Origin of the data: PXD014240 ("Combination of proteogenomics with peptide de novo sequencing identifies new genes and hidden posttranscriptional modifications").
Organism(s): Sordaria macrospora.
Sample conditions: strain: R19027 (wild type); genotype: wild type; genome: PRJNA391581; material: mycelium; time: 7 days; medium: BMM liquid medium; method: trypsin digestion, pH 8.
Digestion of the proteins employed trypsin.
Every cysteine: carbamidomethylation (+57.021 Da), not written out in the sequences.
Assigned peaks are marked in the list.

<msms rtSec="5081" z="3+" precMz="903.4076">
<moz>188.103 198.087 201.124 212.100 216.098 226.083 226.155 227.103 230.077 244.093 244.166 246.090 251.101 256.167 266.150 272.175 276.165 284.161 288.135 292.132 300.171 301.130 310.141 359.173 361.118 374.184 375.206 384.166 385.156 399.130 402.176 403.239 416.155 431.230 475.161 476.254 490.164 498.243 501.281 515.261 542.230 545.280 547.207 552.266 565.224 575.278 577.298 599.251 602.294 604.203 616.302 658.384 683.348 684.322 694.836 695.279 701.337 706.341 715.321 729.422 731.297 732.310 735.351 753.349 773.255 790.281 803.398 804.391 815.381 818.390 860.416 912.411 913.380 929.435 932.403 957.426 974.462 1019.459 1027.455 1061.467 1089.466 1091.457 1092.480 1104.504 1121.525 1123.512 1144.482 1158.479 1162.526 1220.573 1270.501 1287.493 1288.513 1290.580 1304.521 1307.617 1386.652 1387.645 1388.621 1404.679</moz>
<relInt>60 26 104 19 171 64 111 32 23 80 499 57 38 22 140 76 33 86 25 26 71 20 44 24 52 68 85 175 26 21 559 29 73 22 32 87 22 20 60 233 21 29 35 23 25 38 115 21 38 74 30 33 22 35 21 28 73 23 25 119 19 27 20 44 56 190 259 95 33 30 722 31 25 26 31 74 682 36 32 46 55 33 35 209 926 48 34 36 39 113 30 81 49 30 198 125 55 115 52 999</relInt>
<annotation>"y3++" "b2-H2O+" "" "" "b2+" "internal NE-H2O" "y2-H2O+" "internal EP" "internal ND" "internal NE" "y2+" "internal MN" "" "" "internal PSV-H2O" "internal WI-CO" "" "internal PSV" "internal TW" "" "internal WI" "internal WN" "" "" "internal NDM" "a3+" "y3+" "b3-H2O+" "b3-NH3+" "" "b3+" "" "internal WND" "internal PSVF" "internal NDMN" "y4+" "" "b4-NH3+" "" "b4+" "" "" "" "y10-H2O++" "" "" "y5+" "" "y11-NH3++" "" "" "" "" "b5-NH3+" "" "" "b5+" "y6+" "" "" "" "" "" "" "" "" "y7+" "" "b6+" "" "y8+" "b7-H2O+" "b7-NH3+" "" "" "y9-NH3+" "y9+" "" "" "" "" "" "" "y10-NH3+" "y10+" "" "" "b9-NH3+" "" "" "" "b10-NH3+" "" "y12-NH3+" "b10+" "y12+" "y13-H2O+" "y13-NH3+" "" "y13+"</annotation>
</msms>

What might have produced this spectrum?
NTWIWNDMNEPSVFNGPETTMPK
How sure: confident, 99%

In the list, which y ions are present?
y2, y3, y4, y5, y6, y7, y8, y9, y10, y12 and y13.

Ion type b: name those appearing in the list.
b2, b3, b4, b5, b6 and b10.

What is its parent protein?
alpha-glucosidase (SMACR_04391, A0A8S8ZR79), residues 569 to 591.

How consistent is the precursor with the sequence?
The error is -1.4 ppm, given a calculated m/z of 903.4088.